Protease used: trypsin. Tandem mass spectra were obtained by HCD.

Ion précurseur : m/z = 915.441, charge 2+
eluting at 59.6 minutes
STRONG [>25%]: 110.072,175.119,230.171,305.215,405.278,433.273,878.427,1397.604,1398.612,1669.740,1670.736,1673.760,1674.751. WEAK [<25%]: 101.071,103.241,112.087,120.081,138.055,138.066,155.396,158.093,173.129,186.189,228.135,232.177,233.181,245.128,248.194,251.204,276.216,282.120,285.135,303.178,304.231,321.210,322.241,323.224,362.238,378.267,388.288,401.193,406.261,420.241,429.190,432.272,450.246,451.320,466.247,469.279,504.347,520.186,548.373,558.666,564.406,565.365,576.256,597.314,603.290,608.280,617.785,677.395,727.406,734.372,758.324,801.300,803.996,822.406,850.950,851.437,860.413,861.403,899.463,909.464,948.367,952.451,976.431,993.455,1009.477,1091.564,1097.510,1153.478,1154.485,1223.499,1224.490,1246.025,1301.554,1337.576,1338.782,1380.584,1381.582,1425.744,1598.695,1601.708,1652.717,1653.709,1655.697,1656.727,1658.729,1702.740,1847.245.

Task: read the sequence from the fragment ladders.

The precursor m/z of 915.441 at charge 2+ translates to a neutral mass of 1828.867 Da.

y series, C-terminal residue first, counted from water plus a proton (19.018):
y1 175.119: +156.101 = R
y2 303.178: +128.059 = Q
y3 450.246: +147.068 = F
y4 597.314: +147.068 = F
y5 734.372: +137.058 = H
y7 878.427: +144.055 = a gap that fits G + S (order open)
y8 993.455: +115.028 = D
y9 1153.478: +160.023 = C(+57.02)
y11 1397.604: +244.126 = a gap that fits F + P, or L/I + M (order open)
End of the y ladder to MH+: 432.27 = Q with the terminal +304.21

b ladder (N-terminus first), start = proton (1.007):
b1 433.273: +432.266 = Q with the terminal +304.21
b3 677.395: +244.122 = a gap that fits F + P, or L/I + M (order open)
b5 952.451: +275.056 = a gap that fits C(+57.02) + D (order open)
b6 1009.477: +57.026 = G

From b 1009.477, y 734.372 and the neutral mass: 87.03 = S

These steps get as far as [TMTpro]-Q{244.122}C[Carbamidomethyl]DGSHFFQR, leaving the gaps open.

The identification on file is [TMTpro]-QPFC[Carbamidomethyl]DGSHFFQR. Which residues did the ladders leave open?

244.122: PF, 244.121 by calculation
Peptide mass: 1828.864 Da (calculated).

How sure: 99%
Fragment matches: 101.071: immonium Q, 110.072: immonium H, 112.087: immonium R-NH3, 120.081: immonium F, 158.093: y1-NH3+, 175.119: y1+, 282.120: int(GSH), 303.178: y2+, 305.215: cleaved tag, 405.278: a1+, 429.190: int(GSHF), 433.273: b1+, 450.246: y3+, 520.186: int(PFC[Carbamidomethyl]D), 597.314: y4+, 608.280: b8-H2O++, 677.395: b3+, 734.372: y5+, 860.413: y7-H2O+, 861.403: y7-NH3+, 878.427: y7+, 952.451: b5+, 976.431: y8-NH3+, 993.455: y8+, 1009.477: b6+, 1153.478: y9+, 1154.485: y9+ 13C, 1380.584: y11-NH3+, 1381.582: y11-NH3+ 13C, 1397.604: y11+